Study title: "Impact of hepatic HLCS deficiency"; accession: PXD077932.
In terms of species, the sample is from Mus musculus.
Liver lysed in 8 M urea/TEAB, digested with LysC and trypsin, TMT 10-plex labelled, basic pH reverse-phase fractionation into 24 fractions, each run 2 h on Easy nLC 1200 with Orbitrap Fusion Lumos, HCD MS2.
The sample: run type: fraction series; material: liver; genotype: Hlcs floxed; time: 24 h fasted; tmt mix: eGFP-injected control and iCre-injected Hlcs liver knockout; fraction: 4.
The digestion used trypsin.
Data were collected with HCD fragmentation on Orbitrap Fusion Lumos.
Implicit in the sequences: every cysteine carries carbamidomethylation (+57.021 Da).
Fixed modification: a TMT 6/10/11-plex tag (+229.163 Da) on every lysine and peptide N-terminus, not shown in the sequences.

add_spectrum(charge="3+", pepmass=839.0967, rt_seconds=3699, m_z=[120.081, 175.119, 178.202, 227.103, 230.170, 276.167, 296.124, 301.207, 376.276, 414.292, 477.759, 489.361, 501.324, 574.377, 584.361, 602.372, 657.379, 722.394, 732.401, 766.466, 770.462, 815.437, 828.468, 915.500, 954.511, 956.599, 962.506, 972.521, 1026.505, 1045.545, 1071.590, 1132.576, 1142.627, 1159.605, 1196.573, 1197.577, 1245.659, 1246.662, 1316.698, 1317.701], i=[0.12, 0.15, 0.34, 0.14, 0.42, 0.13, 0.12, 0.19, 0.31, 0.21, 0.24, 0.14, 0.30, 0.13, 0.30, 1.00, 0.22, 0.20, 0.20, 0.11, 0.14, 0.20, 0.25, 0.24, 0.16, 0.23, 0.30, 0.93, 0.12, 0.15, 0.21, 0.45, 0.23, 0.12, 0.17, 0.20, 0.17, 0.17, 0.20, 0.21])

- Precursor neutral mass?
  2514.268 Da = 3 × (m/z − 1.00728).

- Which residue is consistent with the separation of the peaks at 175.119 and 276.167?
  The residue matching the gap of 101.048 is threonine (T), residue mass 101.048.

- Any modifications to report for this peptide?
  Yes. Modification list: oxidation on M13 and oxidation on M15.

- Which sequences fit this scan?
  ALSTPESGVALSM(+15.99)FM(+15.99)QNTLTR
Conf.: confident, 99%

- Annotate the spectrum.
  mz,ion
120.081,imm(F)
175.119,y1+
227.103,int(PE)
230.170,intact tag
276.167,y2+
301.207,b1+
414.292,b2+
501.324,b3+
574.377,a4+
584.361,b4-H2O+
602.372,b4+
732.401,y6+
815.437,y7-CH4SO+
828.468,b6+
915.500,b7+
954.511,b8-H2O+
962.506,y8-CH4SO+
972.521,b8+
1026.505,y8+
1071.590,b9+
1142.627,b10+
1196.573,y10-CH4SO+
1197.577,y10-CH4SO+ iso1

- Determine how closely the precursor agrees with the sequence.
  Computed m/z 839.0960, giving +0.9 ppm error.

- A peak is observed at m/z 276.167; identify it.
  m/z 276.167 corresponds to y2+, i.e. the last 2 residues (TR), charge 1+.

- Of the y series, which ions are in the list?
  y1, y2, y6 and y8.